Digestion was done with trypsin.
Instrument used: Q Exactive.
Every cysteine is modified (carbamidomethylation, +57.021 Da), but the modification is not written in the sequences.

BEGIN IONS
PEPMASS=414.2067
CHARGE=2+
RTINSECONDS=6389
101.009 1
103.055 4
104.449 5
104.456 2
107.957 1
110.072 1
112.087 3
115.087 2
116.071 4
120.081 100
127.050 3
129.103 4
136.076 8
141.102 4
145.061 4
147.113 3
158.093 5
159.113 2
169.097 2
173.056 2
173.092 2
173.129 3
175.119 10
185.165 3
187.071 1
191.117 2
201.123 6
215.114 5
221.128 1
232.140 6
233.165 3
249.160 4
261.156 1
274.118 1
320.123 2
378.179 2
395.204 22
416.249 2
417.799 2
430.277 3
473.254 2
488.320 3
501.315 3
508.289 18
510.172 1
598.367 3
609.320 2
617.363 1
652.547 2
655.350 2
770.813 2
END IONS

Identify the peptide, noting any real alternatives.
DGFLYGR (99%)

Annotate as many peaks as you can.
175.119 -> y1+ | 232.140 -> y2+ | 395.204 -> y3+ | 508.289 -> y4+ | 655.350 -> y5+ | 173.056 -> b2+ | 320.123 -> b3+ | 158.093 -> y1-NH3+ | 215.114 -> y2-NH3+ | 378.179 -> y3-NH3+ | 145.061 -> a2+ | 112.087 -> imm(R-NH3) | 120.081 -> imm(F) | 136.076 -> imm(Y)

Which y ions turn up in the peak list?
y1, y2, y3, y4 and y5.

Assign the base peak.
At m/z 120.081: imm(F), corresponding to the immonium ion of phenylalanine.